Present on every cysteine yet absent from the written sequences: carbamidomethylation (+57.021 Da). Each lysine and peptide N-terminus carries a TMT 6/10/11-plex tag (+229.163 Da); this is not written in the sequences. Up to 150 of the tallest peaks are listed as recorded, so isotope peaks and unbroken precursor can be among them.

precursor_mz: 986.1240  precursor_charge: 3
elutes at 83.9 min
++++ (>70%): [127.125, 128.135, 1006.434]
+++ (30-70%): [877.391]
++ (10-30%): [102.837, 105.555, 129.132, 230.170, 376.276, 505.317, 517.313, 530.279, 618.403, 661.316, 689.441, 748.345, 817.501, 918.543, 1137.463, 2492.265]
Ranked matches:
1) NADMSEEMQQDAVECATQALEK (0.99)
Elemental formula: C114[13C]8H200N30[15N]2O46S3
Theoretical neutral mass: 2955.3666 Da
Explained intensity: 90%
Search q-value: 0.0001
Protein: Dynein light chain (dynll1, Q6PBH4)
Location: 10-31
Protein's organism: Danio rerio
Order taken from the database: N1-D3, Q9-A16
Peak assignments: [(376.276, "y1 +K"), (505.317, "y2 +E"), (618.403, "y3 +L"), (689.441, "y4 +A"), (817.501, "y5 +Q"), (918.543, "y6 +T"), (530.279, "b3 +NAD"), (661.316, "b4 +M"), (748.345, "b5 +S"), (877.391, "b6 +E"), (1006.434, "b7 +E"), (1137.463, "b8 +M"), (230.170, "whole tag"), (127.125, "reporter ion"), (128.135, "reporter ion"), (129.132, "reporter ion")]

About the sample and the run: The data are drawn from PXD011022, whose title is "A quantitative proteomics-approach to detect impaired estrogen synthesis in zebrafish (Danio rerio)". The analysed material came from Danio rerio. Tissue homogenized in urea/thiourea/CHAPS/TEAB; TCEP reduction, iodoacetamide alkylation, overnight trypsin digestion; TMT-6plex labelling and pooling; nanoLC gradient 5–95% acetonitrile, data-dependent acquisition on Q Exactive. Recorded for this sample: material: liver; time: 21 days exposure. Digested with trypsin. The peptides were measured on Q Exactive.